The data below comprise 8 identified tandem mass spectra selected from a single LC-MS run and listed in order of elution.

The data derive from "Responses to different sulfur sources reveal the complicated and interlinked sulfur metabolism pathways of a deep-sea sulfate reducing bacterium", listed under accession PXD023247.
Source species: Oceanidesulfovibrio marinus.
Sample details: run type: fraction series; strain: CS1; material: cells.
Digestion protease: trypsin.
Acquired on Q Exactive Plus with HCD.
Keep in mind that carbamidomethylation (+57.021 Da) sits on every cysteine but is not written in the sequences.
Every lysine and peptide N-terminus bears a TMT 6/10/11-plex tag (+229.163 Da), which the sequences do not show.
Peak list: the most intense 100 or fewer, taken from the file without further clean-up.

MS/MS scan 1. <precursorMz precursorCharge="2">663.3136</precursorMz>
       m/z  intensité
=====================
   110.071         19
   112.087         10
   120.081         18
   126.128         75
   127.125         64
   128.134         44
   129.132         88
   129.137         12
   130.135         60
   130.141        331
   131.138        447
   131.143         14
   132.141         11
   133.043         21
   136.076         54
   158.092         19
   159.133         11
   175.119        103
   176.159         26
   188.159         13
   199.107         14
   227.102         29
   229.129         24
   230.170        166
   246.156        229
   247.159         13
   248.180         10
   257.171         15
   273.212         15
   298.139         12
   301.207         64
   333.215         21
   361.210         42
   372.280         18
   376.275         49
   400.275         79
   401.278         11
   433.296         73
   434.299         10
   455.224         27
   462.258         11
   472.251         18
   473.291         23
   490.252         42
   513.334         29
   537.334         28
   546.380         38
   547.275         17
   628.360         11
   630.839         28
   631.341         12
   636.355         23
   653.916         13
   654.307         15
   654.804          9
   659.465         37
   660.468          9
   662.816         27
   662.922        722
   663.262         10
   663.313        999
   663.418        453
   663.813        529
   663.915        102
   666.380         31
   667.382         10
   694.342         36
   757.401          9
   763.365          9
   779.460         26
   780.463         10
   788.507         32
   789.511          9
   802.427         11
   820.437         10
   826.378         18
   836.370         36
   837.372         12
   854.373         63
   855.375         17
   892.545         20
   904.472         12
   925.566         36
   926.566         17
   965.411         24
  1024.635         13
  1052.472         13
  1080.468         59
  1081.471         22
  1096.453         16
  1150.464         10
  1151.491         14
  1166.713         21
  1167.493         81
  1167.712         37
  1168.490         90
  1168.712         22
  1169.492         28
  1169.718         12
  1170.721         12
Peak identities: 112.09 -> imm(R-NH3), 120.08 -> imm(F), 126.13 -> reporter ion, 127.13 -> reporter ion, 128.13 -> reporter ion, 129.13 -> reporter ion, 129.14 -> reporter ion, 130.14 -> reporter ion, 130.14 -> reporter ion, 131.14 -> reporter ion, 131.14 -> reporter ion, 132.14 -> reporter ion isotope, 133.04 -> imm(C(cam)), 158.09 -> y1-NH3, 175.12 -> y1, 229.13 -> y2-NH3, 230.17 -> cleaved tag, 246.16 -> y2, 247.16 -> y2 isotope, 298.14 -> internal PEA, 333.22 -> a1, 361.21 -> b1, 455.22 -> y4-NH3, 462.26 -> a2, 472.25 -> y4, 490.25 -> b2, 547.28 -> b3, 654.31 -> precursor-H2O++, 654.80 -> precursor-H2O++ isotope, 663.31 -> precursor++, 663.81 -> precursor++ isotope, 694.34 -> b4, 826.38 -> a5, 836.37 -> y7, 837.37 -> y7 isotope, 854.37 -> b5, 855.38 -> b5 isotope, 965.41 -> y8, 1052.47 -> a7, 1080.47 -> b7, 1081.47 -> b7 isotope
Assignment: MEGFCPEAR (99%)
Modifications: only the fixed ones
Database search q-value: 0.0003
Observed mass: 1324.613 Da
Another precursor seems to contribute: AVHELIGK (2+), giving 376.28 -> y1, 400.28 -> b2, 433.30 -> y2, 537.33 -> b3, 546.38 -> y3, 659.47 -> y4, 666.38 -> b4, 779.46 -> b5, 788.51 -> y5, 892.55 -> b6, 925.57 -> y6, 1024.64 -> y7

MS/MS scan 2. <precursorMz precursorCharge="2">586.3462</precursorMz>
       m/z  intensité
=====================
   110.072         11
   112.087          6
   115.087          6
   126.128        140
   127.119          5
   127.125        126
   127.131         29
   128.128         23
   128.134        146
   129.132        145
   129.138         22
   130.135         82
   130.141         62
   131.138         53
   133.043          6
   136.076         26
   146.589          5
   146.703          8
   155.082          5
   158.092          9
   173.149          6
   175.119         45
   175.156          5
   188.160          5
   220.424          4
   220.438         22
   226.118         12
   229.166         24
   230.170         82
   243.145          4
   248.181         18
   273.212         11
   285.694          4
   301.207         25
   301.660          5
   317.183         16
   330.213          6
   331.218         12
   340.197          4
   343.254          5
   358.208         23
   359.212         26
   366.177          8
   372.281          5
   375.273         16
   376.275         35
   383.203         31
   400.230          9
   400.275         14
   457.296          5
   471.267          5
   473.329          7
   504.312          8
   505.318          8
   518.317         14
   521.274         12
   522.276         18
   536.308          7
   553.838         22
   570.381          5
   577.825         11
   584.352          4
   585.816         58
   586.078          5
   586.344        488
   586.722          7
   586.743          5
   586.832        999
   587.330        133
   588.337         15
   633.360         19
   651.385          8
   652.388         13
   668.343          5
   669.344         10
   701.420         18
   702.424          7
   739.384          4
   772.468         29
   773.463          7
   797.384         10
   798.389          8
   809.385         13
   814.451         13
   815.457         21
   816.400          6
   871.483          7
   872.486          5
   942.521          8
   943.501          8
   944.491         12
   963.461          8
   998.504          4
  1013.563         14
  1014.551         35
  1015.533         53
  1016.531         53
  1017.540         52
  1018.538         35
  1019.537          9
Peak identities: 112.09 -> imm(R-NH3), 126.13 -> reporter ion, 127.12 -> reporter ion, 127.13 -> reporter ion, 127.13 -> reporter ion, 128.13 -> reporter ion, 128.13 -> reporter ion, 129.13 -> reporter ion, 129.14 -> reporter ion, 130.14 -> reporter ion, 130.14 -> reporter ion, 131.14 -> reporter ion, 158.09 -> y1-NH3, 175.12 -> y1, 230.17 -> cleaved tag, 273.21 -> a1, 301.21 -> b1, 372.28 -> a2, 383.20 -> y3-NH3, 400.23 -> y3, 400.28 -> b2, 457.30 -> b3, 471.27 -> y4, 577.83 -> precursor-NH3++, 584.35 -> y5, 586.34 -> precursor++, 701.42 -> b5, 702.42 -> b5 isotope, 871.48 -> y8, 872.49 -> y8 isotope
Assignment: AVGMLAPQR (99%)
Modifications: only the fixed ones
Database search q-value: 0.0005
Observed mass: 1170.678 Da

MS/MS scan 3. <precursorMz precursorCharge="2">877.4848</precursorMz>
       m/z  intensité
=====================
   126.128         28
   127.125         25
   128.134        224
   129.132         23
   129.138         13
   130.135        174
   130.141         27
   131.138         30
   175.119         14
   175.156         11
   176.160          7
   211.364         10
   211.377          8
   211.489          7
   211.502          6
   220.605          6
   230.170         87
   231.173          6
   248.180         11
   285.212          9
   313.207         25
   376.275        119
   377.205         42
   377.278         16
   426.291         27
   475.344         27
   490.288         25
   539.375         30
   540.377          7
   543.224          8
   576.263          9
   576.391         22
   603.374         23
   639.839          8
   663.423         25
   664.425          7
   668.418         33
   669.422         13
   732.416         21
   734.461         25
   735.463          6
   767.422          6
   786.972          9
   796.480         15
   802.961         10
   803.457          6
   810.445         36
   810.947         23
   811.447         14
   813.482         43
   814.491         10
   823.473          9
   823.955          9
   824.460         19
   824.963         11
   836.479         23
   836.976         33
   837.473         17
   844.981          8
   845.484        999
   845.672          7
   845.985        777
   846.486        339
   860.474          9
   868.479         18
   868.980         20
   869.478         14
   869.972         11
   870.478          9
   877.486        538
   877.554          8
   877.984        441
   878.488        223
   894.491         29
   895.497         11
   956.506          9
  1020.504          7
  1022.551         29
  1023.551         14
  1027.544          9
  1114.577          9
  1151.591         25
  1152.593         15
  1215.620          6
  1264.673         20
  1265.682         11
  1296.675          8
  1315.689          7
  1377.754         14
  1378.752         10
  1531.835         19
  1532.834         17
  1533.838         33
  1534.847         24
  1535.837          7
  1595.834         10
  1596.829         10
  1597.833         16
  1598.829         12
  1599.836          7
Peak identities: 126.13 -> reporter ion, 127.13 -> reporter ion, 128.13 -> reporter ion, 129.13 -> reporter ion, 129.14 -> reporter ion, 130.14 -> reporter ion, 130.14 -> reporter ion, 131.14 -> reporter ion, 230.17 -> cleaved tag, 231.17 -> cleaved tag isotope, 376.28 -> y1, 377.21 -> b1, 377.28 -> y1 isotope, 426.29 -> b2-CH4SO, 475.34 -> y2, 490.29 -> b2, 539.38 -> b3-CH4SO, 540.38 -> b3-CH4SO isotope, 576.39 -> y3, 603.37 -> b3, 663.42 -> y4, 664.43 -> y4 isotope, 668.42 -> b4-CH4SO, 669.42 -> b4-CH4SO isotope, 732.42 -> b4, 734.46 -> y5, 735.46 -> y5 isotope, 796.48 -> b5-CH4SO, 845.48 -> precursor-CH4SO++, 845.99 -> precursor-CH4SO++ isotope, 846.49 -> precursor-CH4SO++ 2nd isotope, 860.47 -> b5, 868.48 -> precursor-H2O++, 868.98 -> precursor-H2O++ isotope, 869.48 -> precursor-H2O++ 2nd isotope, 869.97 -> precursor-H2O++ 3rd isotope, 877.49 -> precursor++, 877.98 -> precursor++ isotope, 878.49 -> precursor++ 2nd isotope, 894.49 -> y6, 895.50 -> y6 isotope, 956.51 -> b6-CH4SO, 1020.50 -> b6, 1022.55 -> y7, 1023.55 -> y7 isotope, 1027.54 -> b7-CH4SO, 1114.58 -> b8-CH4SO, 1151.59 -> y8, 1152.59 -> y8 isotope, 1215.62 -> b9-CH4SO, 1264.67 -> y9, 1265.68 -> y9 isotope, 1377.75 -> y10, 1378.75 -> y10 isotope
Assignment: M[+15.9949]LLEQCASTVK (99%)
Modifications: oxidation on M1
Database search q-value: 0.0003
Observed mass: 1752.955 Da

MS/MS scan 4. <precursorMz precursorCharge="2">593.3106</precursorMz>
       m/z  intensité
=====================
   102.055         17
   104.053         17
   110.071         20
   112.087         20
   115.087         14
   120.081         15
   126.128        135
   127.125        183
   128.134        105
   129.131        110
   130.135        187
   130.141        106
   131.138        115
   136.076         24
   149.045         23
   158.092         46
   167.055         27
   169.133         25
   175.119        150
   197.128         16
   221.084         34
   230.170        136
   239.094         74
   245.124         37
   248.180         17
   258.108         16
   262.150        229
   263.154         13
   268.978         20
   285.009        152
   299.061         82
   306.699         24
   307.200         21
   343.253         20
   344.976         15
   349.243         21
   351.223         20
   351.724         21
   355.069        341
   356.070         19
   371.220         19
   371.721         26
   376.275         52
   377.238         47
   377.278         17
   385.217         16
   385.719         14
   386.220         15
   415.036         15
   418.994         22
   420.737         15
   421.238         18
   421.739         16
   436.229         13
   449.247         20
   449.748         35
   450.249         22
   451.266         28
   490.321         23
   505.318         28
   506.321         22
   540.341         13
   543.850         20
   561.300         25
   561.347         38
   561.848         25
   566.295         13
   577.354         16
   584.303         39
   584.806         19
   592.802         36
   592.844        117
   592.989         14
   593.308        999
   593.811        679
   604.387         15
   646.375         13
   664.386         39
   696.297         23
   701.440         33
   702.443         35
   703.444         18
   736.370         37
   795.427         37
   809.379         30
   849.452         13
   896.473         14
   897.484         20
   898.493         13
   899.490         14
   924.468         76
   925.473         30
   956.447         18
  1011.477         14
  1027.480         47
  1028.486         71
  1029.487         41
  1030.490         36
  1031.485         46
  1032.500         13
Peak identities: 102.06 -> imm(E), 104.05 -> imm(M), 112.09 -> imm(R-NH3), 120.08 -> imm(F), 126.13 -> reporter ion, 127.13 -> reporter ion, 128.13 -> reporter ion, 129.13 -> reporter ion, 130.14 -> reporter ion, 130.14 -> reporter ion, 131.14 -> reporter ion, 158.09 -> y1-NH3, 175.12 -> y1, 230.17 -> cleaved tag, 245.12 -> y2-NH3, 262.15 -> y2, 263.15 -> y2 isotope, 349.24 -> a1, 377.24 -> b1, 490.32 -> b2, 577.35 -> b3, 584.30 -> precursor-H2O++, 584.81 -> precursor-H2O++ isotope, 593.31 -> precursor++, 593.81 -> precursor++ isotope, 646.38 -> b4-H2O, 664.39 -> b4, 696.30 -> y6, 795.43 -> b5, 809.38 -> y7, 896.47 -> a6, 924.47 -> b6, 925.47 -> b6 isotope
Assignment: FLSSMESR (99%)
Modifications: only the fixed ones
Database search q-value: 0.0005
Observed mass: 1184.607 Da

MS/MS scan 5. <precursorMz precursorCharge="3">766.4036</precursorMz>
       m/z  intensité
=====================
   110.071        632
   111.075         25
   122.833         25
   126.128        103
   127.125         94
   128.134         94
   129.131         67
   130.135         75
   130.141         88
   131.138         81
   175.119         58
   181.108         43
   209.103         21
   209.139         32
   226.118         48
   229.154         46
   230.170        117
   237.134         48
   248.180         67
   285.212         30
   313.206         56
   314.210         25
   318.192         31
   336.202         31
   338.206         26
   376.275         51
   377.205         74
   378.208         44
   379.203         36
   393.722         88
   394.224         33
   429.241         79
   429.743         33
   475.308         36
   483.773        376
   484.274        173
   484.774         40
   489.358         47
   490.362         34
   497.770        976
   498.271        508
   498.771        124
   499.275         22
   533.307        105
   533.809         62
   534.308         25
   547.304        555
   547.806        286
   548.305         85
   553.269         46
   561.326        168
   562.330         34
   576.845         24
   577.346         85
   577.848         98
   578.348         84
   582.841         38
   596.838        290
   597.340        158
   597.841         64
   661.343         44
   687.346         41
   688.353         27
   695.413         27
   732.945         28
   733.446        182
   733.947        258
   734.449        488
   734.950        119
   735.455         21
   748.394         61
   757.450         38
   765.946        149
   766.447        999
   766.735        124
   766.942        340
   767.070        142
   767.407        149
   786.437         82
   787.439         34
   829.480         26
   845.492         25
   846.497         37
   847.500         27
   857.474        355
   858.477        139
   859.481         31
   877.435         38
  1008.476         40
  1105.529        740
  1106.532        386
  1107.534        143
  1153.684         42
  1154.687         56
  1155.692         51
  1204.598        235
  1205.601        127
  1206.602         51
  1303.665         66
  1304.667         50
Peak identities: 110.07 -> imm(H), 111.08 -> imm(H) isotope, 126.13 -> reporter ion, 127.13 -> reporter ion, 128.13 -> reporter ion, 129.13 -> reporter ion, 130.14 -> reporter ion, 130.14 -> reporter ion, 131.14 -> reporter ion, 175.12 -> y1, 181.11 -> internal AH-CO, 209.10 -> internal AH, 209.14 -> internal HV-CO, 226.12 -> internal PQ, 230.17 -> cleaved tag, 237.13 -> internal HV, 336.20 -> internal HVV, 497.77 -> b7++, 498.27 -> b7++ isotope, 498.77 -> b7++ 2nd isotope, 499.28 -> b7++ 3rd isotope, 547.30 -> b8++, 547.81 -> b8++ isotope, 548.31 -> b8++ 2nd isotope, 553.27 -> y11++, 561.33 -> b3, 562.33 -> b3 isotope, 596.84 -> b9++, 597.34 -> b9++ isotope, 597.84 -> b9++ 2nd isotope, 748.39 -> y8, 786.44 -> b5, 787.44 -> b5 isotope, 829.48 -> a6, 857.47 -> b6, 858.48 -> b6 isotope, 859.48 -> b6 2nd isotope, 877.44 -> y9, 1008.48 -> y10, 1105.53 -> y11, 1106.53 -> y11 isotope, 1107.53 -> y11 2nd isotope, 1204.60 -> y12, 1205.60 -> y12 isotope, 1206.60 -> y12 2nd isotope, 1303.67 -> y13, 1304.67 -> y13 isotope
Assignment: SMLPQAHVVPMESTAAAATR (99%)
Modifications: only the fixed ones
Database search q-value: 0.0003
Observed mass: 2296.189 Da

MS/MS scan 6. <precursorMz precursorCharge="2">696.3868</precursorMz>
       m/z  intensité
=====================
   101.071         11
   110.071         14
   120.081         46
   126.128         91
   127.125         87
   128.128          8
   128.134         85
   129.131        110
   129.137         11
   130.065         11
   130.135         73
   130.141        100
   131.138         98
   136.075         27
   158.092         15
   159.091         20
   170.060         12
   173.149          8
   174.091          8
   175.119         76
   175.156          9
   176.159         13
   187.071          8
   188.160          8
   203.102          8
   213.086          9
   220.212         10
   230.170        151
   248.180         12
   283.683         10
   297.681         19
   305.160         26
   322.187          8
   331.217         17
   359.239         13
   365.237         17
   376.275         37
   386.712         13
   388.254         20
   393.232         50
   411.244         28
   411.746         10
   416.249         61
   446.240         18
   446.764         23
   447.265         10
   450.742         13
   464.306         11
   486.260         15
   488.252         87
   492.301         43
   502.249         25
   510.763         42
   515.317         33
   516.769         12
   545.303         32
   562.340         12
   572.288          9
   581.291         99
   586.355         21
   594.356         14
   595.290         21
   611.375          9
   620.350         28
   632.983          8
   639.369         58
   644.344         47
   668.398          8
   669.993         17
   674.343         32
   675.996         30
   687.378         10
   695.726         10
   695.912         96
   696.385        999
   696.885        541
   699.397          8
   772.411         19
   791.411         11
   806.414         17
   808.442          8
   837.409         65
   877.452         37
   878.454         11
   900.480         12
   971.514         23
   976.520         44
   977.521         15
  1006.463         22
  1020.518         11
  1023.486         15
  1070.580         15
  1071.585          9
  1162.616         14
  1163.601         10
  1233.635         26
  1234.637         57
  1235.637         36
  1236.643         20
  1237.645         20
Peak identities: 101.07 -> imm(Q), 120.08 -> imm(F), 126.13 -> reporter ion, 127.13 -> reporter ion, 128.13 -> reporter ion, 128.13 -> reporter ion, 129.13 -> reporter ion, 129.14 -> reporter ion, 130.14 -> reporter ion, 130.14 -> reporter ion, 131.14 -> reporter ion, 158.09 -> y1-NH3, 159.09 -> imm(W), 175.12 -> y1, 230.17 -> cleaved tag, 305.16 -> y2-NH3, 322.19 -> y2, 388.25 -> a1, 416.25 -> b1, 446.24 -> internal QAVF, 515.32 -> b2, 586.36 -> b3, 620.35 -> y5, 687.38 -> precursor-H2O++, 696.39 -> precursor++, 696.89 -> precursor++ isotope, 772.41 -> b5, 806.41 -> y7, 877.45 -> y8, 878.45 -> y8 isotope, 900.48 -> b6, 971.51 -> b7, 976.52 -> y9, 977.52 -> y9 isotope, 1070.58 -> b8, 1071.59 -> b8 isotope
Assignment: WVAGEQAVFR (99%)
Modifications: only the fixed ones
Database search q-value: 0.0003
Observed mass: 1390.759 Da

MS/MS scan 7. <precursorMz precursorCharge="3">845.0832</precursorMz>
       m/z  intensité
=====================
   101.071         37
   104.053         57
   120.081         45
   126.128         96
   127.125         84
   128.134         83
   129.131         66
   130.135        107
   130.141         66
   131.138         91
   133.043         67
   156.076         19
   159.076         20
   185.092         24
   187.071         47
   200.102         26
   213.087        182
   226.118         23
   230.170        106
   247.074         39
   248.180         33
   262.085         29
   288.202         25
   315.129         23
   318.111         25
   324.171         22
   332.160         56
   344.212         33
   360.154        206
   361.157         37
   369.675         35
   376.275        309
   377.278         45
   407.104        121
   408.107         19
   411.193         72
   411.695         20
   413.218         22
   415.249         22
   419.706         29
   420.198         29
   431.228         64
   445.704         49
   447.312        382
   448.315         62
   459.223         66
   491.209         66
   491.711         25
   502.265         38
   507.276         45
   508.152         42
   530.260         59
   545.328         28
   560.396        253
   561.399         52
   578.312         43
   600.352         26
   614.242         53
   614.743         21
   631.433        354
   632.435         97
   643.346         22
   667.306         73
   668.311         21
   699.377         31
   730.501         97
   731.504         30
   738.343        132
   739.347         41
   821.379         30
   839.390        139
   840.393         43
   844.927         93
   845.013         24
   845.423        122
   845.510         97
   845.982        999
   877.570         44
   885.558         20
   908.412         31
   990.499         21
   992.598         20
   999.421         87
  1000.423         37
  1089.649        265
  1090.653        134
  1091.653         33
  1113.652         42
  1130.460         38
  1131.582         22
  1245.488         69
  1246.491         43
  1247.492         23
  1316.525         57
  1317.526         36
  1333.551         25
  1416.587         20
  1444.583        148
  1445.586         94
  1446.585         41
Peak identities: 101.07 -> imm(Q), 104.05 -> imm(M), 120.08 -> imm(F), 126.13 -> reporter ion, 127.13 -> reporter ion, 128.13 -> reporter ion, 129.13 -> reporter ion, 130.14 -> reporter ion, 130.14 -> reporter ion, 131.14 -> reporter ion, 133.04 -> imm(C(cam)), 159.08 -> internal DA-CO, 185.09 -> internal PD-CO, 187.07 -> internal DA, 200.10 -> internal AQ, 213.09 -> internal PD, 226.12 -> internal QP, 230.17 -> cleaved tag, 247.07 -> internal MD, 262.09 -> internal TC, 315.13 -> internal DAQ, 318.11 -> internal MDA, 344.21 -> b1, 360.15 -> internal PDF, 361.16 -> internal PDF isotope, 376.28 -> y1, 377.28 -> y1 isotope, 407.10 -> internal CMD, 408.11 -> internal CMD isotope, 447.31 -> y2, 448.32 -> y2 isotope, 459.22 -> internal PDFV, 507.28 -> b2, 508.15 -> internal TCMD, 530.26 -> internal PDFVA, 545.33 -> y8++, 560.40 -> y3, 561.40 -> y3 isotope, 600.35 -> y9-H2O++, 631.43 -> y4, 632.44 -> y4 isotope, 643.35 -> internal PDFVAL, 667.31 -> b3, 668.31 -> b3 isotope, 730.50 -> y5, 731.50 -> y5 isotope, 738.34 -> b4, 739.35 -> b4 isotope, 821.38 -> b5-H2O, 839.39 -> b5, 840.39 -> b5 isotope, 877.57 -> y6, 992.60 -> y7, 999.42 -> b6, 1000.42 -> b6 isotope, 1089.65 -> y8, 1090.65 -> y8 isotope, 1091.65 -> y8 2nd isotope, 1130.46 -> b7, 1245.49 -> b8, 1246.49 -> b8 isotope, 1247.49 -> b8 2nd isotope, 1316.53 -> b9, 1317.53 -> b9 isotope, 1416.59 -> a10, 1444.58 -> b10, 1445.59 -> b10 isotope, 1446.59 -> b10 2nd isotope
Assignment: NYCATCMDAQPDFVALAK (99%)
Modifications: only the fixed ones
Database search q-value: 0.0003
Observed mass: 2532.228 Da

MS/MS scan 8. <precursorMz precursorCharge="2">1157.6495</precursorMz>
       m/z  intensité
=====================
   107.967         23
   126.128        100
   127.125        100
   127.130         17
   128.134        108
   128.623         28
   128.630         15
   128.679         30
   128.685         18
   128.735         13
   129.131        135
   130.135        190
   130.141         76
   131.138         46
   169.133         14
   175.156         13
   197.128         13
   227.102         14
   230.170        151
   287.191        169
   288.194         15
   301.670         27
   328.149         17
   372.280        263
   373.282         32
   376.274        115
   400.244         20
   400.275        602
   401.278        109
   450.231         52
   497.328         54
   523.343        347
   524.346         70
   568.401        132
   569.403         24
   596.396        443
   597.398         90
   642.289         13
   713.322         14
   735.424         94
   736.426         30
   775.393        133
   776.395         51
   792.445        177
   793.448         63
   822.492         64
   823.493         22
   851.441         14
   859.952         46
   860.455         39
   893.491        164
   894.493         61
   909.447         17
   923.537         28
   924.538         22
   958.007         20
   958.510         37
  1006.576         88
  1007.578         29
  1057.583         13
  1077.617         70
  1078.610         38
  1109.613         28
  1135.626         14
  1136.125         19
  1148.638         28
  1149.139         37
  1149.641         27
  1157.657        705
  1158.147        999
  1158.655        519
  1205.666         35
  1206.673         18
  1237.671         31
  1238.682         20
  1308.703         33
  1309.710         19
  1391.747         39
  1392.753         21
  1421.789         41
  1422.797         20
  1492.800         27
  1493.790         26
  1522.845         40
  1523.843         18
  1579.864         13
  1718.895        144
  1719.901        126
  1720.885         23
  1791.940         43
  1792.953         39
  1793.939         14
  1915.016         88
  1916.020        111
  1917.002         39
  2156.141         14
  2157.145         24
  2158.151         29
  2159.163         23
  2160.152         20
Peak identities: 126.13 -> reporter ion, 127.13 -> reporter ion, 127.13 -> reporter ion, 128.13 -> reporter ion, 129.13 -> reporter ion, 130.14 -> reporter ion, 130.14 -> reporter ion, 131.14 -> reporter ion, 169.13 -> internal PV-CO, 197.13 -> internal PV, 227.10 -> internal PE, 230.17 -> cleaved tag, 287.19 -> b1, 288.19 -> b1 isotope, 328.15 -> internal PET, 372.28 -> a2, 373.28 -> a2 isotope, 376.27 -> y1, 400.28 -> b2, 401.28 -> b2 isotope, 497.33 -> b3, 523.34 -> y2, 524.35 -> y2 isotope, 568.40 -> a4, 569.40 -> a4 isotope, 596.40 -> b4, 597.40 -> b4 isotope, 642.29 -> internal PETWQ, 713.32 -> internal PETWQA, 735.42 -> y4, 736.43 -> y4 isotope, 792.45 -> y5, 793.45 -> y5 isotope, 822.49 -> b6, 823.49 -> b6 isotope, 851.44 -> y13-NH3++, 859.95 -> y13++, 860.46 -> y13++ isotope, 893.49 -> y6, 894.49 -> y6 isotope, 923.54 -> b7, 924.54 -> b7 isotope, 958.01 -> y15++, 958.51 -> y15++ isotope, 1006.58 -> y7, 1007.58 -> y7 isotope, 1077.62 -> y8, 1109.61 -> b8, 1148.64 -> precursor-H2O++, 1149.14 -> precursor-H2O++ isotope, 1149.64 -> precursor-H2O++ 2nd isotope, 1205.67 -> y9, 1206.67 -> y9 isotope, 1237.67 -> b9, 1238.68 -> b9 isotope, 1308.70 -> b10, 1309.71 -> b10 isotope, 1391.75 -> y10, 1392.75 -> y10 isotope, 1421.79 -> b11, 1422.80 -> b11 isotope, 1492.80 -> y11, 1522.85 -> b12, 1523.84 -> b12 isotope, 1579.86 -> b13, 1718.90 -> y13, 1719.90 -> y13 isotope, 1791.94 -> b15, 1792.95 -> b15 isotope, 1915.02 -> y15, 1916.02 -> y15 isotope
Assignment: GIPVPETWQALTGPDFK (99%)
Modifications: only the fixed ones
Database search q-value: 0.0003
Observed mass: 2313.284 Da